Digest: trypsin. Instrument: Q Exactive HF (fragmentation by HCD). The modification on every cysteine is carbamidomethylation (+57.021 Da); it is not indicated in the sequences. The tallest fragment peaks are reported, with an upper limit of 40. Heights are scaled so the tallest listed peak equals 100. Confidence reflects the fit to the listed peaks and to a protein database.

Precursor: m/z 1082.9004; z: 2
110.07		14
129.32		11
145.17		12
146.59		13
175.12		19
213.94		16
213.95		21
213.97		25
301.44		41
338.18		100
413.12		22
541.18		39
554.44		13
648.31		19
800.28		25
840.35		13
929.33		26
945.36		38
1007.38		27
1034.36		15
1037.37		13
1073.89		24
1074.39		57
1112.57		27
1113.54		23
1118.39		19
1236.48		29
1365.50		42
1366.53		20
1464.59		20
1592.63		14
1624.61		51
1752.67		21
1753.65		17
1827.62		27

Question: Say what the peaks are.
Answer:
m/z 338.18: y2
m/z 1074.39: parent-NH3++
m/z 1624.61: y12
m/z 541.18: b4
m/z 945.36: y14++
m/z 1236.48: y9
m/z 1007.38: y7
m/z 1827.62: b14
m/z 929.33: b7
m/z 800.28: b6
m/z 1073.89: parent-H2O++
m/z 413.12: b3
m/z 1752.67: y13
m/z 1464.59: y11
m/z 175.12: y1
m/z 110.07: immonium H

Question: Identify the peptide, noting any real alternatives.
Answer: CDHQCVETQSCCFDYR, 99%

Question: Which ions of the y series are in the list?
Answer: y1, y2, y7, y9, y11, y12, y13 and y14.